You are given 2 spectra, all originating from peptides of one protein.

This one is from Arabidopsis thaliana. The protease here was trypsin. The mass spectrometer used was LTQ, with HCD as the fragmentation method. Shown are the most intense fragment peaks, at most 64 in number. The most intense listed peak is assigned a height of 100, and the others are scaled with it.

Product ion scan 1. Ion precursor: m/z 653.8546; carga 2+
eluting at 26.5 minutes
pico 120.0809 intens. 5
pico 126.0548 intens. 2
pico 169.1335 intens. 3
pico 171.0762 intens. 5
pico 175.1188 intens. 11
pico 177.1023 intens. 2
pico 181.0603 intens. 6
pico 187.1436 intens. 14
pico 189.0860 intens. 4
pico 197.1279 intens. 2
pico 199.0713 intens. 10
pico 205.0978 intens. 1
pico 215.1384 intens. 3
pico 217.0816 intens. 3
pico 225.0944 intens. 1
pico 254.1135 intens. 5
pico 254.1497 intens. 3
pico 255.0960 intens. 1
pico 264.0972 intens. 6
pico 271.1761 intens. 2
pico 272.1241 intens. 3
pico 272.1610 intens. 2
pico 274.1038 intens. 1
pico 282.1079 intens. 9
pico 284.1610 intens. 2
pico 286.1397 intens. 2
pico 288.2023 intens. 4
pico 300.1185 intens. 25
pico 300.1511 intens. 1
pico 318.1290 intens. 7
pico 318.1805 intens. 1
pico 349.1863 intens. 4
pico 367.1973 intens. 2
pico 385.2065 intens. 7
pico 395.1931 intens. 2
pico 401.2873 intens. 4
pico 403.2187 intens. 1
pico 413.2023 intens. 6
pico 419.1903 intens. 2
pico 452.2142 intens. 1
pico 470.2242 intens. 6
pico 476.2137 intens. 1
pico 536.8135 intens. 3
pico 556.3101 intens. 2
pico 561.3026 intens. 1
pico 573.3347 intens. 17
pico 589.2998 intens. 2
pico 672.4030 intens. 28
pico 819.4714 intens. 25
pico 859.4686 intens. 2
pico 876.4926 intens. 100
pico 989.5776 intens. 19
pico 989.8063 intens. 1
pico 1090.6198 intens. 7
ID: ESTLGFVD[Carbamidomethyl]LLR (90%)
Annotation:
pico 120.0809 intens. 5 = immonium F
pico 126.0548 intens. 2 = n/a
pico 169.1335 intens. 3 = n/a
pico 171.0762 intens. 5 = n/a
pico 175.1188 intens. 11 = y1
pico 177.1023 intens. 2 = internal GF-CO
pico 181.0603 intens. 6 = n/a
pico 187.1436 intens. 14 = internal TL-CO
pico 189.0860 intens. 4 = a2
pico 197.1279 intens. 2 = internal TL-H2O
pico 199.0713 intens. 10 = b2-H2O
pico 205.0978 intens. 1 = internal GF
pico 215.1384 intens. 3 = internal TL
pico 217.0816 intens. 3 = b2
pico 225.0944 intens. 1 = n/a
pico 254.1135 intens. 5 = n/a
pico 254.1497 intens. 3 = internal TLG-H2O
pico 255.0960 intens. 1 = n/a
pico 264.0972 intens. 6 = n/a
pico 271.1761 intens. 2 = y2-NH3
pico 272.1241 intens. 3 = internal VD[Carbamidomethyl]
pico 272.1610 intens. 2 = internal TLG
pico 274.1038 intens. 1 = n/a
pico 282.1079 intens. 9 = n/a
pico 284.1610 intens. 2 = n/a
pico 286.1397 intens. 2 = internal D[Carbamidomethyl]L
pico 288.2023 intens. 4 = y2
pico 300.1185 intens. 25 = b3-H2O
pico 300.1511 intens. 1 = n/a
pico 318.1290 intens. 7 = b3
pico 318.1805 intens. 1 = internal LGF
pico 349.1863 intens. 4 = n/a
pico 367.1973 intens. 2 = n/a
pico 385.2065 intens. 7 = internal VD[Carbamidomethyl]L
pico 395.1931 intens. 2 = n/a
pico 401.2873 intens. 4 = y3
pico 403.2187 intens. 1 = n/a
pico 413.2023 intens. 6 = b4-H2O
pico 419.1903 intens. 2 = internal FVD[Carbamidomethyl]
pico 452.2142 intens. 1 = n/a
pico 470.2242 intens. 6 = b5-H2O
pico 476.2137 intens. 1 = internal GFVD[Carbamidomethyl]
pico 536.8135 intens. 3 = y9-H2O++
pico 556.3101 intens. 2 = y4-NH3
pico 561.3026 intens. 1 = n/a
pico 573.3347 intens. 17 = y4
pico 589.2998 intens. 2 = n/a
pico 672.4030 intens. 28 = y5
pico 819.4714 intens. 25 = y6
pico 859.4686 intens. 2 = y7-NH3
pico 876.4926 intens. 100 = y7
pico 989.5776 intens. 19 = y8
pico 989.8063 intens. 1 = n/a
pico 1090.6198 intens. 7 = y9

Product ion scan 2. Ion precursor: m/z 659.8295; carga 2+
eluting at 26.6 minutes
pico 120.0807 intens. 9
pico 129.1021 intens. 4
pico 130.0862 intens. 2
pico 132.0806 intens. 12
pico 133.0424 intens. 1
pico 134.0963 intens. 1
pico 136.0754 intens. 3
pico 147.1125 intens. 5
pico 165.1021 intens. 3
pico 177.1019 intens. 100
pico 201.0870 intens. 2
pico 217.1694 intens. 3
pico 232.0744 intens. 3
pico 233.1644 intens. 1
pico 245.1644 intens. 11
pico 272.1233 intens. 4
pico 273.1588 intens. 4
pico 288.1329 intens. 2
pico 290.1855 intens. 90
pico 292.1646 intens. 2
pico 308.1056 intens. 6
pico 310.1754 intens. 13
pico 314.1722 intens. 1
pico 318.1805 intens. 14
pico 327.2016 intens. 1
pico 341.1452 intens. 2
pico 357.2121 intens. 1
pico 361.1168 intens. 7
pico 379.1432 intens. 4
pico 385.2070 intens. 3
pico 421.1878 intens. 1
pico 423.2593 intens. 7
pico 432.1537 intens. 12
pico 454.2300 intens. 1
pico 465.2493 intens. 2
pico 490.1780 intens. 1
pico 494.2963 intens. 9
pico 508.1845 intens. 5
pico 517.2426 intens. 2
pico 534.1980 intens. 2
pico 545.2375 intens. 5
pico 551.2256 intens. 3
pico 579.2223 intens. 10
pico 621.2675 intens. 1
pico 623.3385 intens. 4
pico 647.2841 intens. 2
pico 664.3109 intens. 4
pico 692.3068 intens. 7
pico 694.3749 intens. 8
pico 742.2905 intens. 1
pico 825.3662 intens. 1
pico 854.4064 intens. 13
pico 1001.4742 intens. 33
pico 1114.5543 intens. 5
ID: [Carbamidomethyl]-FLFC[Carbamidomethyl]AEAIYK (85%)
Annotation:
pico 120.0807 intens. 9 = immonium F
pico 129.1021 intens. 4 = y1-H2O
pico 130.0862 intens. 2 = y1-NH3
pico 132.0806 intens. 12 = n/a
pico 133.0424 intens. 1 = immonium C(cam)
pico 134.0963 intens. 1 = n/a
pico 136.0754 intens. 3 = immonium Y
pico 147.1125 intens. 5 = y1
pico 165.1021 intens. 3 = n/a
pico 177.1019 intens. 100 = a1
pico 201.0870 intens. 2 = internal AE
pico 217.1694 intens. 3 = n/a
pico 232.0744 intens. 3 = internal C[Carbamidomethyl]A
pico 233.1644 intens. 1 = n/a
pico 245.1644 intens. 11 = n/a
pico 272.1233 intens. 4 = internal AEA
pico 273.1588 intens. 4 = n/a
pico 288.1329 intens. 2 = n/a
pico 290.1855 intens. 90 = a2
pico 292.1646 intens. 2 = y2-H2O
pico 308.1056 intens. 6 = internal FC[Carbamidomethyl]
pico 310.1754 intens. 13 = y2
pico 314.1722 intens. 1 = internal EAI
pico 318.1805 intens. 14 = b2
pico 327.2016 intens. 1 = n/a
pico 341.1452 intens. 2 = n/a
pico 357.2121 intens. 1 = n/a
pico 361.1168 intens. 7 = internal C[Carbamidomethyl]AE
pico 379.1432 intens. 4 = internal FC[Carbamidomethyl]A
pico 385.2070 intens. 3 = internal AEAI
pico 421.1878 intens. 1 = internal LFC[Carbamidomethyl]
pico 423.2593 intens. 7 = y3
pico 432.1537 intens. 12 = internal C[Carbamidomethyl]AEA
pico 454.2300 intens. 1 = n/a
pico 465.2493 intens. 2 = b3
pico 490.1780 intens. 1 = n/a
pico 494.2963 intens. 9 = y4
pico 508.1845 intens. 5 = internal FC[Carbamidomethyl]AE
pico 517.2426 intens. 2 = n/a
pico 534.1980 intens. 2 = n/a
pico 545.2375 intens. 5 = n/a
pico 551.2256 intens. 3 = n/a
pico 579.2223 intens. 10 = n/a
pico 621.2675 intens. 1 = n/a
pico 623.3385 intens. 4 = y5
pico 647.2841 intens. 2 = n/a
pico 664.3109 intens. 4 = n/a
pico 692.3068 intens. 7 = n/a
pico 694.3749 intens. 8 = y6
pico 742.2905 intens. 1 = n/a
pico 825.3662 intens. 1 = b6
pico 854.4064 intens. 13 = y7
pico 1001.4742 intens. 33 = y8
pico 1114.5543 intens. 5 = y9

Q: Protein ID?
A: Ribulose bisphosphate carboxylase large chain (rbcL, O03042).

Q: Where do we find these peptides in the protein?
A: FLFCAEAIYK (218-227), ESTLGFVDLLR (340-350).

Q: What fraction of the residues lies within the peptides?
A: The sequence coverage is 21 of 479 residues, equal to 4%.